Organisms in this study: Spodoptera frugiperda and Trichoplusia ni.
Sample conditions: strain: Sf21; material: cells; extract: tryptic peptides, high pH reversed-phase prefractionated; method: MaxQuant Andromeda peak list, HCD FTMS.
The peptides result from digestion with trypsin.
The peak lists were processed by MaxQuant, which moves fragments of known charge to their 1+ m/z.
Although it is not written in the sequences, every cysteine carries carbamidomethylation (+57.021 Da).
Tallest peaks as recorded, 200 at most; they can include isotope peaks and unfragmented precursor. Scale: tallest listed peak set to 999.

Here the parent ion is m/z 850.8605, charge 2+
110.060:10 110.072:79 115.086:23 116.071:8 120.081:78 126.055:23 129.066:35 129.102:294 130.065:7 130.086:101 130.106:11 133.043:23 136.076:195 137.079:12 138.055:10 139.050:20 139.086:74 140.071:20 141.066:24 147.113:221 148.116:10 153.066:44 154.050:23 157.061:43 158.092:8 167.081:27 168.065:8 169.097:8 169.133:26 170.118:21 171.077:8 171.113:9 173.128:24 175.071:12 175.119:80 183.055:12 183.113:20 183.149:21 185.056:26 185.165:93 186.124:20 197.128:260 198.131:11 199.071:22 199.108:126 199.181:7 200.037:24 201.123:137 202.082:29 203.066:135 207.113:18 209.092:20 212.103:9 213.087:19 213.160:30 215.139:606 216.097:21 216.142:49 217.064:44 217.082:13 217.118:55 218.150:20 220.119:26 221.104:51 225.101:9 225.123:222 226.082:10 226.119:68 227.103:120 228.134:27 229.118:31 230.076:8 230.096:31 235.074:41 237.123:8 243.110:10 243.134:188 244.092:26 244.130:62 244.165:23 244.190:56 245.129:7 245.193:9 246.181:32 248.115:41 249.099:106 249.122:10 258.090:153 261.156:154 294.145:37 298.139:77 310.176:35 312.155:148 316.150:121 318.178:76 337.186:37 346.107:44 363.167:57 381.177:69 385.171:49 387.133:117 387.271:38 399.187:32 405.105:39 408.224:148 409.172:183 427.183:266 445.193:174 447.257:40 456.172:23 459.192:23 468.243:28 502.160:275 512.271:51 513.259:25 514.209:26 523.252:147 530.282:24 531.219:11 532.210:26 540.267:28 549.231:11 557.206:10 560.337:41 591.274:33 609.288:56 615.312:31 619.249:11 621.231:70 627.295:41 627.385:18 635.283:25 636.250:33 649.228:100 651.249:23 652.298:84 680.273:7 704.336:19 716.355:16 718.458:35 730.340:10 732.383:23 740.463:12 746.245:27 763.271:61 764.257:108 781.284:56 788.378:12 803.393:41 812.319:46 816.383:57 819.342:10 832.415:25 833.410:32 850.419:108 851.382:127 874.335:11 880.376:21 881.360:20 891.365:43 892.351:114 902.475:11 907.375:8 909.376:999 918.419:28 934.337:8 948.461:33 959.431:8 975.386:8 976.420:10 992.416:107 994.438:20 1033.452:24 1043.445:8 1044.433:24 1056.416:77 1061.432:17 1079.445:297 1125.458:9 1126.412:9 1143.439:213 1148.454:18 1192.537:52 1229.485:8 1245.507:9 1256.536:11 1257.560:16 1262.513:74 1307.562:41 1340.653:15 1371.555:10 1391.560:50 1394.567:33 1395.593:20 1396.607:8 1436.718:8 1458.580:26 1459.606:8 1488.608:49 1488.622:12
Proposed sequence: ELSDISM[Oxidation]PCEDFNK (high)
Modifications: oxidation on M7
Theoretical neutral mass: 1699.7069 Da
Share of listed intensity explained: 57%
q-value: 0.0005
Neutral mass: 1699.706 Da
Stretches of unproven order: E1-L2
Fragment annotation:
imm. F	120.081
y1-18	129.102
y1-17	130.086
y1-18 13C	130.106
imm. C(cam)	133.043
y1	147.113
y1 13C	148.116
internal LS-28	173.128
internal SD-28	175.071
internal LS-18	183.113
internal SD-18	185.056
internal LS	201.123
internal SD	203.066
a2	215.139
a2 13C	216.142
internal SM[Oxidation]-18	217.064
b2-18	225.123
internal DI	229.118
internal PC-28	230.096
internal SM[Oxidation]	235.074
b2	243.134
y2-17	244.130
internal PC	258.090
y2	261.156
internal LSD-18	298.139
b3-18	312.155
internal LSD	316.150
internal PCE	387.133
internal CED	405.105
y3	408.224
b4-18	427.183
b4	445.193
internal PCED	502.160
y4	523.252
b5-18	540.267
b6-18	627.295
internal PCEDF	649.228
y5	652.298
internal PCEDFN	763.271
y6	812.319
y7-18	891.365
y7-17	892.351
y7	909.376
y8-64	992.416
y8	1056.416
y9-64	1079.445
y9-17	1126.412
y9	1143.439
y10-64	1192.537
y10	1256.536
y11-64	1307.562
y11	1371.555
y12	1458.580